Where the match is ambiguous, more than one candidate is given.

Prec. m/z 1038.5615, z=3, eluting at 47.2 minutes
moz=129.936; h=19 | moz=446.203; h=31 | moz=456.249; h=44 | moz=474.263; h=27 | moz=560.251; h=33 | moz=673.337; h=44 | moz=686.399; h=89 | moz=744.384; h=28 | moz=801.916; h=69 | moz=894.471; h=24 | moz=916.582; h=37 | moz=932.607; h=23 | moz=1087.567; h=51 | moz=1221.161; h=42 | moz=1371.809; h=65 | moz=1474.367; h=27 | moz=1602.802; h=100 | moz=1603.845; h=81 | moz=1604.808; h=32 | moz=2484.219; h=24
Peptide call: SPNFNIATELLAEINDPEQTTISKLNIK
Match probability: 60%
Alternatives: something else, 40%
Peak labels: 446.203 (b_4), 560.251 (b_5), 673.337 (b_6), 686.399 (y_12++), 744.384 (b_7), 916.582 (y_8), 1087.567 (b_10), 1221.161 (y_22++), 1371.809 (y_12)

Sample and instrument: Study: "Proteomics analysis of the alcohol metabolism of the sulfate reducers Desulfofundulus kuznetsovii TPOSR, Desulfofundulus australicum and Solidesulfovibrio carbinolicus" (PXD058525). Conditions of this sample: material: cells; genotype: wild type; treatment: electron donor: ethanol; dose: 20 mM; medium: sulfate basal medium with cobalt and vitamin B12; time: mid-exponential phase. Protein digestion was performed with trypsin. Fragmentation was carried out by HCD, with Orbitrap Exploris 480 as the instrument.